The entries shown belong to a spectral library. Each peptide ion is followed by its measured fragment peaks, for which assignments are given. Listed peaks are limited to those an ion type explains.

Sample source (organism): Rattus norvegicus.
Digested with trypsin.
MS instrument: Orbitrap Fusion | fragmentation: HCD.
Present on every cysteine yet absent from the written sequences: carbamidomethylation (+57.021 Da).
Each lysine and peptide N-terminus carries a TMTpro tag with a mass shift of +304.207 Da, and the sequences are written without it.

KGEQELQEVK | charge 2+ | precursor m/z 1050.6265
305.214 [38] (tag ion)
451.320 [100] (y1+)
550.388 [42] (y2+)
590.844 [6] (b5++)
647.386 [8] (b6++)
679.431 [17] (y3+)
709.519 [5] (a1+)
711.415 [15] (b7++)
737.516 [54] (b1+)
775.937 [17] (b8++)
794.539 [6] (b2+)
807.489 [14] (y4+)
825.472 [8] (b9++)
920.573 [13] (y5+)
923.580 [18] (b3+)
1041.622 [15] (prec-H2O++)
1152.686 [9] (a5+)
1177.672 [5] (y7+)
1180.682 [30] (b5+)
1293.766 [24] (b6+)
1363.739 [10] (y9+)
1421.825 [17] (b7+)
1550.868 [25] (b8+)
1649.934 [14] (b9+)
ID confidence: high

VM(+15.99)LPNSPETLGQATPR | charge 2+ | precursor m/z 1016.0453
175.119 [22] (y1+)
212.103 [8] (internal PN)
255.145 [17] (y2-NH3+)
272.172 [17] (y2+)
305.214 [34] (tag ion)
376.288 [74] (a1+)
404.283 [77] (b1+)
444.256 [9] (y4+)
487.320 [47] (b2-CH4SO+)
551.318 [40] (b2+)
600.404 [38] (b3-CH4SO+)
629.335 [11] (y6+)
636.408 [12] (a3+)
664.402 [27] (b3+)
742.419 [7] (y7+)
761.455 [9] (b4+)
843.469 [22] (y8+)
875.498 [13] (b5+)
898.529 [5] (b6-CH4SO+)
962.532 [11] (b6+)
984.047 [100] (prec-CH4SO++)
1069.562 [28] (y10+)
1156.596 [12] (y11+)
1253.612 [6] (y12-NH3+)
1270.638 [6] (y12+)
1350.666 [8] (y13-NH3+)
1367.691 [80] (y13+)
1480.777 [12] (y14+)
1563.812 [24] (y15-CH4SO+)
ID confidence: high

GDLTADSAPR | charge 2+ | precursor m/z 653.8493
157.108 [1] (y1-H2O+)
158.092 [4] (y1-NH3+)
175.119 [10] (y1+)
255.145 [43] (y2-NH3+)
272.172 [16] (y2+)
288.119 [3] (internal TAD)
305.214 [4] (tag ion)
326.182 [3] (y3-NH3+)
343.209 [7] (y3+)
362.236 [2] (b1+)
412.230 [3] (y4-H2O+)
430.241 [100] (y4+)
477.263 [15] (b2+)
528.241 [2] (y5-NH3+)
545.268 [4] (y5+)
590.347 [7] (b3+)
616.305 [3] (y6+)
644.845 [2] (prec-H2O++)
673.384 [3] (b4-H2O+)
691.395 [7] (b4+)
717.353 [3] (y7+)
762.432 [3] (b5+)
830.437 [26] (y8+)
877.459 [16] (b6+)
945.463 [2] (y9+)
946.478 [3] (b7-H2O+)
964.491 [4] (b7+)
1017.517 [2] (b8-H2O+)
1035.528 [3] (b8+)
ID confidence: high